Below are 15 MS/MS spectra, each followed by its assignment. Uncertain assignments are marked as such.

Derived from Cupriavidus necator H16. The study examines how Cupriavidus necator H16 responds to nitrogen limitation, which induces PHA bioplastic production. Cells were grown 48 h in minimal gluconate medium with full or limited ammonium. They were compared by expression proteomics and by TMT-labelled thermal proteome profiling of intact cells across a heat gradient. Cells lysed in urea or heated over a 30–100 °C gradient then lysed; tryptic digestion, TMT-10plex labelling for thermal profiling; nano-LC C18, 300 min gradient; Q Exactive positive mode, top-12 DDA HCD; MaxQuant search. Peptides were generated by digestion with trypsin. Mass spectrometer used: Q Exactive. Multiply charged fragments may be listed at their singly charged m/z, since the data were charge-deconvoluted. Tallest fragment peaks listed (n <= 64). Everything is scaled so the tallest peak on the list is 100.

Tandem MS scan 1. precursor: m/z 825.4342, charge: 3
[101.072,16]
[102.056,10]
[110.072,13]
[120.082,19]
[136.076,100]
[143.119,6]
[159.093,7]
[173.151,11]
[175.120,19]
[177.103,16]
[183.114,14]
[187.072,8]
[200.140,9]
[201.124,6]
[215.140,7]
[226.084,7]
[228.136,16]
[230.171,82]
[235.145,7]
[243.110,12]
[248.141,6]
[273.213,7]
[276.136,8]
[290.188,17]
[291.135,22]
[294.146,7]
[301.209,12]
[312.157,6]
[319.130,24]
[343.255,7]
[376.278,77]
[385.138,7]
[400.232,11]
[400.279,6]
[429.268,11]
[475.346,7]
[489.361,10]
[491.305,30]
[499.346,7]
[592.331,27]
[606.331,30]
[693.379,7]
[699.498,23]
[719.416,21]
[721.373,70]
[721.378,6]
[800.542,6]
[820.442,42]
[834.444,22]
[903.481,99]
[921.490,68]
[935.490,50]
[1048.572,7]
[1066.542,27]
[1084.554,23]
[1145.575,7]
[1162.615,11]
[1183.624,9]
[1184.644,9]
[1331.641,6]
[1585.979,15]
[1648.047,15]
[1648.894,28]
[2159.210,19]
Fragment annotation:
376.278: y_1
491.305: y_2
606.331: y_3
719.416: y_4
834.444: y_5
935.490: y_6
1048.572: y_7
1162.615: y_8
301.209: b_1
429.268: b_3
592.331: b_4
721.373: b_5
820.442: b_6
921.490: b_7
1084.554: b_8
1183.624: b_9
903.481: b_7-H2O
1066.542: b_8-H2O
273.213: a_1
693.379: a_5
183.114: VT-H2O internal
200.140: VQ-CO internal
201.124: VT internal
215.140: IT internal
228.136: VQ internal
243.110: QN internal
101.072: immonium Q
102.056: immonium E
136.076: immonium Y
230.171: cleaved tag
Putative peptide: [TMT6plex]-AAGYEVTYVQNITDIDDK[TMT6plex] isolated at M+1
Est. probability: 0.99
Competing matches: none close
Source protein: Cysteine--tRNA ligase (cysS, Q0KCA9); Location: 58-75; Neutral mass: 2473.281 Da (M+1 peak); Order not fixed by the main ion series: A2-G3

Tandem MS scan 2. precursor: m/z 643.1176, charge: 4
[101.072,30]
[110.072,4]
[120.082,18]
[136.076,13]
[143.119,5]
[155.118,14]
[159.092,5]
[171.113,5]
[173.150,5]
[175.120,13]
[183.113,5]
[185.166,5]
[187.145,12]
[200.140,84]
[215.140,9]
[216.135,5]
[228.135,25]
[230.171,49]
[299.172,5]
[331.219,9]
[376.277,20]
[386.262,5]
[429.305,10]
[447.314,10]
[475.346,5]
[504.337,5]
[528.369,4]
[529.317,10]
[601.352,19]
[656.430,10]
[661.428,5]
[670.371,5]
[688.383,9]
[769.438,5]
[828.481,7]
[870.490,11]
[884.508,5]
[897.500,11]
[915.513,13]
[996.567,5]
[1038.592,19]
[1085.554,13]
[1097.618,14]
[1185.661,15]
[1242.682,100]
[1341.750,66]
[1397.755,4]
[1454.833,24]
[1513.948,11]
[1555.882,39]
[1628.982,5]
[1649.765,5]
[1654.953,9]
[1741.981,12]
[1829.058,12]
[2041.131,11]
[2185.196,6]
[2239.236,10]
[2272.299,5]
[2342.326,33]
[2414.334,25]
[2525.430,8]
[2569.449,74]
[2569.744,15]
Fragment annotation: -
Putative peptide: unassigned
Neutral mass: 2568.441 Da

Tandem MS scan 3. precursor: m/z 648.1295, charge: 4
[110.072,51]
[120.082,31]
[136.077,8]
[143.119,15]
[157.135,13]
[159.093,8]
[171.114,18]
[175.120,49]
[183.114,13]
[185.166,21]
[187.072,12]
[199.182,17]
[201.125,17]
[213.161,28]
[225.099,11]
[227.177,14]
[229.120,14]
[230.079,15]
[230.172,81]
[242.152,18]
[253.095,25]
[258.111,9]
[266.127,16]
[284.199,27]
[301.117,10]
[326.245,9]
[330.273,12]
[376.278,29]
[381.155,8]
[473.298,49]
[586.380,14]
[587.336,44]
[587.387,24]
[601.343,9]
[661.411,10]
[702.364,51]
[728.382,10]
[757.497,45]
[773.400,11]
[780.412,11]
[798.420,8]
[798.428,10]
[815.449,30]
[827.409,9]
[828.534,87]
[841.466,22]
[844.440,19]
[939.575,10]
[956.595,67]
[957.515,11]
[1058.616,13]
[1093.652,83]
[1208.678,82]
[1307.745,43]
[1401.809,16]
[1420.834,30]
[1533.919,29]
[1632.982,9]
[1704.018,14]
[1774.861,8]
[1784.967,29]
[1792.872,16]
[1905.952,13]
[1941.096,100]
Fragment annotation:
175.120: y_1
587.387: y_5
757.497: y_7
828.534: y_8
956.595: y_9
1093.652: y_10
1208.678: y_11
1307.745: y_12
1420.834: y_13
1533.919: y_14
1632.982: y_15
1704.018: y_16
229.120: b_2
586.380: b_3
815.449: b_5
957.515: b_7
1058.616: b_18++
939.575: y_9-NH3
798.420: b_5-NH3
201.125: a_2
143.119: AV-CO internal
171.114: AV internal
185.166: VL-CO internal
187.072: DA internal
199.182: LL-CO internal
213.161: VL internal
225.099: DH-CO internal
227.177: LL internal
230.079: ND internal
242.152: AAV internal
253.095: DH internal
258.111: DAA internal
266.127: HQ internal
284.199: AVL internal
301.117: NDA internal
326.245: VLL internal
381.155: DHQ internal
587.336: DK[TMT6plex]N internal
702.364: DK[TMT6plex]ND internal
110.072: immonium H
230.172: cleaved tag
Putative peptide: LDK[TMT6plex]NDAAVLLVDHQAGLLSLVR
Est. probability: 0.99
Competing matches: none close
Source protein: Hydrolase (H16_A0619, Q0KE04); Location: 8-29; Neutral mass: 2588.489 Da; Order not fixed by the main ion series: L1-D2, N4-D5, G16-L17, S19-V21

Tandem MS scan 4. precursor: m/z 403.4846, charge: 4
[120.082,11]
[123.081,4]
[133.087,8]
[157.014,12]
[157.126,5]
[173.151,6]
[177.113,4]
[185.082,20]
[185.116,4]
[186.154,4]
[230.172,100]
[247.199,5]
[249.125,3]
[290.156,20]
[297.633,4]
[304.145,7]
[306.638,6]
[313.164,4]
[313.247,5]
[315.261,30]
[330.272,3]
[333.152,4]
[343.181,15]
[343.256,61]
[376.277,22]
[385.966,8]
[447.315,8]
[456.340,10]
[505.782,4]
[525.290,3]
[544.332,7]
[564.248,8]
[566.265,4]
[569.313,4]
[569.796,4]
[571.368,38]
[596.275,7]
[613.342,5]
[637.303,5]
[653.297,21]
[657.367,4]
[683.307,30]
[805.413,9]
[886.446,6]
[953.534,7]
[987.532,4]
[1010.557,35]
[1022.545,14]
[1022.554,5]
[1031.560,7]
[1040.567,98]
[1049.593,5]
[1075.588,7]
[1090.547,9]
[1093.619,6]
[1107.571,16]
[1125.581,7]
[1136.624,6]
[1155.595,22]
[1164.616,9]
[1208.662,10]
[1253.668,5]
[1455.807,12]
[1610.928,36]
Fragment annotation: -
Putative peptide: not identified
Neutral mass: 1609.909 Da

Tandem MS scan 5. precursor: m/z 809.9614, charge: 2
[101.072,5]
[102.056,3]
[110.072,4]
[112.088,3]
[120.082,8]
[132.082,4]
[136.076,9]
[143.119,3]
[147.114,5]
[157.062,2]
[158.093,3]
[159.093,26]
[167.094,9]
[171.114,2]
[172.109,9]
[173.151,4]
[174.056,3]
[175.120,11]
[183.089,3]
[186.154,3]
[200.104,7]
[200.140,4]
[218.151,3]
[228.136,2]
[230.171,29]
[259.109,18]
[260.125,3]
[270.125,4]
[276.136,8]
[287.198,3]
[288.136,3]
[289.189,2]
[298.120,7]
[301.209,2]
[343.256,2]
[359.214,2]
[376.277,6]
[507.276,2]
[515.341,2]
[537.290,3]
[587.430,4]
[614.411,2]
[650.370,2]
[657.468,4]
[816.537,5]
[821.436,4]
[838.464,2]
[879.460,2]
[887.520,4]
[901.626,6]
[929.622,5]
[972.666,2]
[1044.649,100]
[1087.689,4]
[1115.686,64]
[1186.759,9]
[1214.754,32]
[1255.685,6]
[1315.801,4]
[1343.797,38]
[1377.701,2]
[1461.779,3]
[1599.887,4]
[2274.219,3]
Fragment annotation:
276.136: y_2
587.430: b_1
816.537: b_4
929.622: b_5
1044.649: b_6
1115.686: b_7
1214.754: b_8
1343.797: b_9
901.626: a_5
1087.689: a_7
1186.759: a_8
1315.801: a_9
143.119: GL-CO internal
171.114: GL internal
102.056: immonium E
159.093: immonium W
230.171: cleaved tag
Putative peptide: [TMT6plex]-K[TMT6plex]ATGLDAVEWA
Est. probability: 0.99
Competing matches: none close
Source protein: Imidazole glycerol phosphate synthase subunit HisF (hisF, Q0K693); Location: 152-162; Neutral mass: 1617.908 Da; Termini: one end was not made by the enzyme; Order not fixed by the main ion series: A2-G4, W10-A11

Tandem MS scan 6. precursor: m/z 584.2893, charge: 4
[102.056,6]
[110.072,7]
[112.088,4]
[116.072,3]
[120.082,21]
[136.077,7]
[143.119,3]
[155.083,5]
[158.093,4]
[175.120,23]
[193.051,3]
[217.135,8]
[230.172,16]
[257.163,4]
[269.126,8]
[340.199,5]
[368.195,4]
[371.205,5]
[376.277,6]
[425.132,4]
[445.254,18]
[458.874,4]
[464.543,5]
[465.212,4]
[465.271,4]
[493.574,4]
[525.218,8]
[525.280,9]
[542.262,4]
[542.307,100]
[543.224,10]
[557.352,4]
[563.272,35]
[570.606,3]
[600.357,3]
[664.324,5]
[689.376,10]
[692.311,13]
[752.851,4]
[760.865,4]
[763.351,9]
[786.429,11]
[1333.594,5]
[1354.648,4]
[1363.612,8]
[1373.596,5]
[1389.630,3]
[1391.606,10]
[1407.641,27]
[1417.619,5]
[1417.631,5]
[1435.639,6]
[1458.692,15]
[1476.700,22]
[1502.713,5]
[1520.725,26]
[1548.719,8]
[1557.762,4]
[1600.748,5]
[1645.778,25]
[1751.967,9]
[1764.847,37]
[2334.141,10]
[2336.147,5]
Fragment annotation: -
Putative peptide: unassigned
Neutral mass: 2333.128 Da

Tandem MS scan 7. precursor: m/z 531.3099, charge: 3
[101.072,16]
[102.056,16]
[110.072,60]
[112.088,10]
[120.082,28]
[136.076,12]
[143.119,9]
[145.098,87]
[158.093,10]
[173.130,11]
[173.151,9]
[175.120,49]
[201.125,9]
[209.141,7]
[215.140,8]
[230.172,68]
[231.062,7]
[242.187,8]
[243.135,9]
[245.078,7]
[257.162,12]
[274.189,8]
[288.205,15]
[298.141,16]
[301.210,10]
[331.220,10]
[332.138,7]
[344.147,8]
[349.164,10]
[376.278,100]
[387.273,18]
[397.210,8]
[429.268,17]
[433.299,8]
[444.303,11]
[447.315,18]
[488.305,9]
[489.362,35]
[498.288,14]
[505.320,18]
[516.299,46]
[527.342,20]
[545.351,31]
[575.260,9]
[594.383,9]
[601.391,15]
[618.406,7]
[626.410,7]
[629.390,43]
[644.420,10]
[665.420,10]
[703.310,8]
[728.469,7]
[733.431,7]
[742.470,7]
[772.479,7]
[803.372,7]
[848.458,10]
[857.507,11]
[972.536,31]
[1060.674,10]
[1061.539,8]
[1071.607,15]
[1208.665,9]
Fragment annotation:
376.278: y_1
489.362: y_2
618.406: y_3
733.431: y_4
848.458: y_5
301.210: b_1
429.268: b_2
516.299: b_3
629.390: b_4
742.470: b_5
857.507: b_6
972.536: b_7
601.391: y_3-NH3
498.288: b_3-H2O
488.305: a_3
344.147: IDD internal
101.072: immonium Q
102.056: immonium E
230.172: cleaved tag
Putative peptide: [TMT6plex]-AQSIIDDELK[TMT6plex] isolated at M+2
Est. probability: 0.99
Competing matches: none close
Source protein: DNA-directed RNA polymerase subunit beta (rpoB, Q0K606); Location: 951-960; Neutral mass: 1590.908 Da (M+2 peak); Order not fixed by the main ion series: none

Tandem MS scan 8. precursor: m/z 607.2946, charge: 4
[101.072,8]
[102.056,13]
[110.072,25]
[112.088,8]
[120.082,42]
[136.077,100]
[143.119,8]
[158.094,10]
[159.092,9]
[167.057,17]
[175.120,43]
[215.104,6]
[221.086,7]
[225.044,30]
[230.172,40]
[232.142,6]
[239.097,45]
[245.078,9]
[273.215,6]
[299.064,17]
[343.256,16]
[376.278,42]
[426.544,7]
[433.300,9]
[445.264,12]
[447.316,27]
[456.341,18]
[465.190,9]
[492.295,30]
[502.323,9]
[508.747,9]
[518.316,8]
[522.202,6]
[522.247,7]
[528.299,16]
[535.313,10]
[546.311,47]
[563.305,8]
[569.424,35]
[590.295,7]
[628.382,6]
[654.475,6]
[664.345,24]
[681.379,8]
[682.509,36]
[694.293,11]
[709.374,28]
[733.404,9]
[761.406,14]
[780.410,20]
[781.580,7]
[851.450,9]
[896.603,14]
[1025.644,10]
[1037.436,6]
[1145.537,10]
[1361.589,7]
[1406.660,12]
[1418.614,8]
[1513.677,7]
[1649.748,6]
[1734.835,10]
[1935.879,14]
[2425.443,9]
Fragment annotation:
175.120: y_1
492.295: y_4
664.345: y_6
1361.589: y_13
445.264: b_3
546.311: b_4
709.374: b_5
780.410: b_6
851.450: b_7
1649.748: b_15
158.094: y_1-NH3
590.295: y_5-NH3
528.299: b_4-H2O
518.316: a_4
681.379: a_5
112.088: immonium R-NH3
120.082: immonium F
136.077: immonium Y
230.172: cleaved tag
Putative peptide: [TMT6plex]-GGTTYAALTAMEASGIGDAFVR with a calcium ion in place of two protons (+37.947 Da); the site is not settled
Est. probability: 0.40
Competing matches: none close
Neutral mass: 2425.149 Da

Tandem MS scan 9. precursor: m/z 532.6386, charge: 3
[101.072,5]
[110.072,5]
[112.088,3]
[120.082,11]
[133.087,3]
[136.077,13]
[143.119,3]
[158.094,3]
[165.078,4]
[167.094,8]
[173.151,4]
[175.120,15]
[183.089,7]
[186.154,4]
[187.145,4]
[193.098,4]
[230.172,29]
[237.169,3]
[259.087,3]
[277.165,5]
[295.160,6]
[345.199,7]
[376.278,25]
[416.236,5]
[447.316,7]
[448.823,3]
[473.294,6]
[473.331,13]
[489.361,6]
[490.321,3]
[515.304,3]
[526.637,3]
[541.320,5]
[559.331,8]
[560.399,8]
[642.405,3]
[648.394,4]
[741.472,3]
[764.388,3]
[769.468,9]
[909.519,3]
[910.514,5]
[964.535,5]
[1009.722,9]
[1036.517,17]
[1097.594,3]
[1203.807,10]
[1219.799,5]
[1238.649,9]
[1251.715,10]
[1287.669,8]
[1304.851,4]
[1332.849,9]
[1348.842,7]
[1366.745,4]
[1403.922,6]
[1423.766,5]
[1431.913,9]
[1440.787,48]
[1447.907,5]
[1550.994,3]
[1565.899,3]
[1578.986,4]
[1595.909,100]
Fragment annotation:
376.278: y_1
447.316: y_2
560.399: y_3
1251.715: y_10
345.199: b_1
416.236: b_2
515.304: b_3
1036.517: b_8
526.637: precursor-H2O+++
1595.909: precursor
230.172: cleaved tag
Putative peptide: [TMT6plex]-DAVSPLSDLAK[TMT6plex] + a sodium ion in place of a proton (+21.982 Da) (site open)
Est. probability: 0.90
Competing matches: none close
Source protein: 2-oxoglutarate dehydrogenase E1 component (odhA, Q59106); Location: 796-806; Neutral mass: 1594.894 Da

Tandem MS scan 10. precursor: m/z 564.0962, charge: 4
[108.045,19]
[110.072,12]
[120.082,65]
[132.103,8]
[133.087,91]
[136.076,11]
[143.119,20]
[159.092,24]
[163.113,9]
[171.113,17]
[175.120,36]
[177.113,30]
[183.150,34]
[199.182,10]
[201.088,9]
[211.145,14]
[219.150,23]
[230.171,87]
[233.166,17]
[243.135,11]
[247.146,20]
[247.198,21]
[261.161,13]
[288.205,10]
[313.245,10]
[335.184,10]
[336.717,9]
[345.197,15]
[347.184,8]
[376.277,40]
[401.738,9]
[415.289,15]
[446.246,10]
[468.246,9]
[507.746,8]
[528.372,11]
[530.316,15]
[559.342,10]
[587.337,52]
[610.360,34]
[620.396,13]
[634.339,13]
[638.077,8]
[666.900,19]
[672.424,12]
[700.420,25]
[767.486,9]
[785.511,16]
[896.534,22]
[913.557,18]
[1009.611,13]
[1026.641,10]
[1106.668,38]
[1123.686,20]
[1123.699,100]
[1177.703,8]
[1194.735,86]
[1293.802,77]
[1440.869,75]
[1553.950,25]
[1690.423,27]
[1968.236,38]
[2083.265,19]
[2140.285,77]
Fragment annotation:
175.120: y_1
288.205: y_2
913.557: y_7
1026.641: y_8
1123.699: y_9
1194.735: y_10
1293.802: y_11
1440.869: y_12
1553.950: y_13
1968.236: y_15
2083.265: y_16
2140.285: y_17
171.113: b_2
700.420: b_5
767.486: y_6-NH3
896.534: y_7-NH3
1009.611: y_8-NH3
1106.668: y_9-NH3
1177.703: y_10-NH3
143.119: a_2
672.424: a_5
183.150: PI-CO internal
211.145: PI internal
219.150: FV-CO internal
233.166: IF-CO internal
243.135: IE internal
247.146: FV internal
261.161: IF internal
415.289: GK[TMT6plex] internal
468.246: PIEQ internal
528.372: GK[TMT6plex]I internal
530.316: DGK[TMT6plex] internal
587.337: GDGK[TMT6plex] internal
120.082: immonium F
230.171: cleaved tag
Putative peptide: IGDGK[TMT6plex]IFVAPIEQVIRIR
Est. probability: 0.99
Competing matches: none close
Source protein: Nitrogen regulatory protein PII (glnK, Q0KEV0); Location: 86-103; Neutral mass: 2252.356 Da; Order not fixed by the main ion series: G4-K5, E12-R16

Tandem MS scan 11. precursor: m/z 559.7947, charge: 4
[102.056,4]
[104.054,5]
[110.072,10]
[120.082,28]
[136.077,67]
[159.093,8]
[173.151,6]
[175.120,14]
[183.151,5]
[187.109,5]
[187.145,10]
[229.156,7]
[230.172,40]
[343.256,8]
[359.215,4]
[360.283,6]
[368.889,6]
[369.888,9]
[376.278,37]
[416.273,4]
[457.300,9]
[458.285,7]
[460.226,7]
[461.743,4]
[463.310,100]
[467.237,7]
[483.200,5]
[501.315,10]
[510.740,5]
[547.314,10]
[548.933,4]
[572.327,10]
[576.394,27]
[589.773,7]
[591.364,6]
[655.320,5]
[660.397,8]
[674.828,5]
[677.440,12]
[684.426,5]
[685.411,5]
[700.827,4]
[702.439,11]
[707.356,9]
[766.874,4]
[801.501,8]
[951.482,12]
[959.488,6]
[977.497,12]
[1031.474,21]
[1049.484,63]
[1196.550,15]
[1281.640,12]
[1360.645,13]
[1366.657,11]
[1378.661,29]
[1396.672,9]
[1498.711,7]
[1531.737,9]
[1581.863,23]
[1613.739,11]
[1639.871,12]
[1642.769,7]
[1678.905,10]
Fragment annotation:
376.278: y_1
463.310: y_2
576.394: y_3
677.440: y_4
343.256: b_1
458.285: b_2
572.327: b_3
685.411: b_4
1049.484: b_7
1196.550: b_8
1396.672: b_10
1031.474: b_7-H2O
1378.661: b_10-H2O
1642.769: b_12-H2O
120.082: immonium F
136.077: immonium Y
230.172: cleaved tag
Putative peptide: [TMT6plex]-LDNLNPDFLSYTLSK[TMT6plex] with a calcium ion in place of two protons (+37.947 Da) (unlocalised)
Est. probability: 0.90
Competing matches: none close
Source protein: SDR family oxidoreductase (H16_A0258, Q0KF11); Location: 175-189; Neutral mass: 2235.150 Da

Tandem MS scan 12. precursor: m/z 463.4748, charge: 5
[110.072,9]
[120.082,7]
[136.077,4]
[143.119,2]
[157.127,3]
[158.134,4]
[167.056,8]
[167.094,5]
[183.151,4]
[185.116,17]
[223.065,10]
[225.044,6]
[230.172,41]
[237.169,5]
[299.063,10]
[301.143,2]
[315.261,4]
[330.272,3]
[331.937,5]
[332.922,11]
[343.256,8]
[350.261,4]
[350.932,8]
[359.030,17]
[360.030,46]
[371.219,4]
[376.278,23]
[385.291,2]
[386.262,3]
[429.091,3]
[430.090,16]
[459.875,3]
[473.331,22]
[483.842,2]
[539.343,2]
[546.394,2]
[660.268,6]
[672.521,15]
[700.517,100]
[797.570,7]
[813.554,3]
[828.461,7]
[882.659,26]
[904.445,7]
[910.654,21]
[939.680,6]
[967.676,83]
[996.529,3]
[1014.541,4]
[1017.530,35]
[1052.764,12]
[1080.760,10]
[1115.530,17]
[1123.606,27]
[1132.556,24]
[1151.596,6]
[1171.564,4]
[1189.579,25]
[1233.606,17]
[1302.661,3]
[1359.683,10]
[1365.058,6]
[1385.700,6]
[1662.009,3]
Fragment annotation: -
Putative peptide: none found
Neutral mass: 2312.338 Da

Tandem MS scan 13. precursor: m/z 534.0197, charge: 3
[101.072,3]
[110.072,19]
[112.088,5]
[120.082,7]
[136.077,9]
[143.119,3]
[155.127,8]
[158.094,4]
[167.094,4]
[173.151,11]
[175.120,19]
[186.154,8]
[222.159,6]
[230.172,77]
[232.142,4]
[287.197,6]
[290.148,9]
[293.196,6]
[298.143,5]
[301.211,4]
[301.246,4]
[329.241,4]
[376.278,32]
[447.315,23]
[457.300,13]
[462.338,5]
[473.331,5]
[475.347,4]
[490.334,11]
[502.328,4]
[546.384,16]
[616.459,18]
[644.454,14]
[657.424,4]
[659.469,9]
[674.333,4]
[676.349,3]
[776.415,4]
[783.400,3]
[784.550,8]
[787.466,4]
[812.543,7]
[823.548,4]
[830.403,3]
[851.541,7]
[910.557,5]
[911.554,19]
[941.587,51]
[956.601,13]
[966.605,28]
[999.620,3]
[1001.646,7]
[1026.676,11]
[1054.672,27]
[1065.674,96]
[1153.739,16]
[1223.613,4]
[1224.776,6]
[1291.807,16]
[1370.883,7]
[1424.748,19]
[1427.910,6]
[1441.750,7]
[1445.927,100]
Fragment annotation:
376.278: y_1
447.315: y_2
546.384: y_3
659.469: y_4
956.601: y_7
644.454: b_2
812.543: b_4
941.587: b_5
1054.672: b_6
1153.739: b_7
1224.776: b_8
616.459: a_2
784.550: a_4
1026.676: a_6
298.143: PAE internal
230.172: cleaved tag
Putative peptide: [TMT6plex]-GK[TMT6plex]PAEIVAK[TMT6plex]
Est. probability: 0.99
Competing matches: none close
Source protein: Elongation factor Ts (tsf, Q0KA17); Location: 212-220; Neutral mass: 1599.037 Da; Termini: one end was not made by the enzyme; Order not fixed by the main ion series: G1-K2, P3-A4

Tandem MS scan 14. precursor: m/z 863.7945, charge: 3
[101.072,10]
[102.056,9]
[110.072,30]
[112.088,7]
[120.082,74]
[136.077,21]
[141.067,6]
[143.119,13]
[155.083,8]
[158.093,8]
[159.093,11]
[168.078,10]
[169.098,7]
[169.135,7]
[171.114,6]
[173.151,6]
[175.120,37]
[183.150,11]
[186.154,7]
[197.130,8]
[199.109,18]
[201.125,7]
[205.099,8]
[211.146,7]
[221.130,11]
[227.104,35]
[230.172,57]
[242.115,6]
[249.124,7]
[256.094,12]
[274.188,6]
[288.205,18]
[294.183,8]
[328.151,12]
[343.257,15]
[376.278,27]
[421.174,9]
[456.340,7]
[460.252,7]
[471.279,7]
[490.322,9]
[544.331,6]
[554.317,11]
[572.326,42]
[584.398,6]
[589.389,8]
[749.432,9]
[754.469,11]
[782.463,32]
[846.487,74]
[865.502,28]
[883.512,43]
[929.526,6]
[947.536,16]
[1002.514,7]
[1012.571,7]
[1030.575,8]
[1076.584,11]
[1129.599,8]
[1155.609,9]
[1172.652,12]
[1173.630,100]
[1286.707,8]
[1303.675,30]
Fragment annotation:
175.120: y_1
288.205: y_2
749.432: y_7
846.487: y_8
947.536: y_9
1076.584: y_10
1173.630: y_11
1286.707: y_12
471.279: b_3
572.326: b_4
782.463: b_6
883.512: b_7
1030.575: b_8
1303.675: b_11
158.093: y_1-NH3
929.526: y_9-H2O
1155.609: y_11-H2O
554.317: b_4-H2O
865.502: b_7-H2O
1012.571: b_8-H2O
544.331: a_4
754.469: a_6
143.119: GI-CO internal
155.083: PG internal
171.114: GI internal
183.150: PL-CO internal
199.109: TP internal
205.099: FG internal
211.146: PL internal
221.130: TF-CO internal
227.104: PE internal
242.115: PGS internal
249.124: TF internal
328.151: PET internal
421.174: FGTD internal
102.056: immonium E
112.088: immonium R-NH3
120.082: immonium F
230.172: cleaved tag
Putative peptide: [TMT6plex]-PGSTPLTFGTDLPETPGSFGILR
Est. probability: 0.99
Competing matches: none close
Source protein: UDP-N-acetylmuramoylalanine--D-glutamate ligase (murD, Q0K6M2); Location: 249-271; Neutral mass: 2588.362 Da; Order not fixed by the main ion series: P1-S3, P5-L6, G9-D11, G17-I21

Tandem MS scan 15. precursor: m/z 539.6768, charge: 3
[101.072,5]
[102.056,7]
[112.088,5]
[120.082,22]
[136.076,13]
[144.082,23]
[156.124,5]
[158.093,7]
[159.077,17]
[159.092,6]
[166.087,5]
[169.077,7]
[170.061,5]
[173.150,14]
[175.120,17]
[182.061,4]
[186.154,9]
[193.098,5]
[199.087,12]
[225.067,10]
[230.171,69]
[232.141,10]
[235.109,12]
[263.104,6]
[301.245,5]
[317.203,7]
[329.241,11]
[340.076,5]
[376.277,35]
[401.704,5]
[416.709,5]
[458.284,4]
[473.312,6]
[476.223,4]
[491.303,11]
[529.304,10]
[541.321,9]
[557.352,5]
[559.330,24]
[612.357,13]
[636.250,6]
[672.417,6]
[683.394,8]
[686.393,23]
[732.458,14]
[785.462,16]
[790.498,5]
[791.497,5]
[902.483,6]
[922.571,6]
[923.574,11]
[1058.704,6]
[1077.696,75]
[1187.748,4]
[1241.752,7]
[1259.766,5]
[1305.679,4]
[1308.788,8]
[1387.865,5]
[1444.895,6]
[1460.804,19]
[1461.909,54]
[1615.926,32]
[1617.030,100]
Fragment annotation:
376.277: y_1
491.303: y_2
473.312: y_4++
1058.704: y_5
1187.748: y_6
317.203: b_1
559.330: b_3
672.417: b_4
1241.752: b_7
541.321: b_3-H2O
1617.030: precursor
102.056: immonium E
230.171: cleaved tag
Putative peptide: [TMT6plex]-SIELPK[TMT6plex]DK[TMT6plex]
Est. probability: 0.90
Competing matches: none close
Source protein: Elongation factor Tu (tuf1, Q0K5Z9); Location: 343-350; Neutral mass: 1616.009 Da; Termini: one end was not made by the enzyme; Order not fixed by the main ion series: P5-K6